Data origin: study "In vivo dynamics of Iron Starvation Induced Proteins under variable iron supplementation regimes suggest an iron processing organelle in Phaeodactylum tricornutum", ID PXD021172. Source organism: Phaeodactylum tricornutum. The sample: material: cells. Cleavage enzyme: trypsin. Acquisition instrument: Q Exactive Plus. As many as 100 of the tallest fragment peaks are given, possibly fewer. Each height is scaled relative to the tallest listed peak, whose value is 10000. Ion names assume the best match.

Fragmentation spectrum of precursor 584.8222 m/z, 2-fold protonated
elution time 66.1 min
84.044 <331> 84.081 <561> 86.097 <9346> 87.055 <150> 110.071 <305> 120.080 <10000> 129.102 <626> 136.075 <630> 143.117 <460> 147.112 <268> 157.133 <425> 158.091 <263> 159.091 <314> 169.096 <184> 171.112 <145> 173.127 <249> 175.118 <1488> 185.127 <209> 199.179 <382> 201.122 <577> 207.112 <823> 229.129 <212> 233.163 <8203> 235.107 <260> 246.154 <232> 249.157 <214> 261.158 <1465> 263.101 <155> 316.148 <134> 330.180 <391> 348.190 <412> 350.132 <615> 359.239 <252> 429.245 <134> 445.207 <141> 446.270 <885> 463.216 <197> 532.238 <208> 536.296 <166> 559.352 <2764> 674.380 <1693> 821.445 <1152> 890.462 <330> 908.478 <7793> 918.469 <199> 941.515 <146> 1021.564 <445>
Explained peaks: 175.118 y1 +R; 246.154 y2 +A; 359.239 y3 +L; 446.270 y4 +S; 559.352 y5 +L; 674.380 y6 +D; 821.445 y7 +F; 908.478 y8 +S; 1021.564 y9 +I; 261.158 b2 +FI; 348.190 b3 +S; 158.091 y1-NH3; 229.129 y2-NH3; 429.245 y4-NH3; 890.462 y8-H2O; 330.180 b3-H2O; 233.163 a2; 157.133 internal LA-CO; 173.127 internal IS-CO; 185.127 internal LA; 201.122 internal IS; 207.112 internal SF-CO; 235.107 internal SF; 263.101 internal FD; 316.148 internal DLS; 350.132 internal SFD; 463.216 internal ISFD; 86.097 immonium L/I; 120.080 immonium F
Best candidate: FISFDLSLAR
Probability correct: 99%
Formula: C55H85N13O15 | Intensity explained: 90% | Cleavages seen: 9 of 9 | Protein: Histidine--tRNA ligase, cytoplasmic (PTTT1_LOCUS33023, A0A8J9T006) | Residues: 262-271 | Taxon: Phaeodactylum tricornutum | Precursor neutral mass: 1167.630 Da | Residues the ladder does not order: none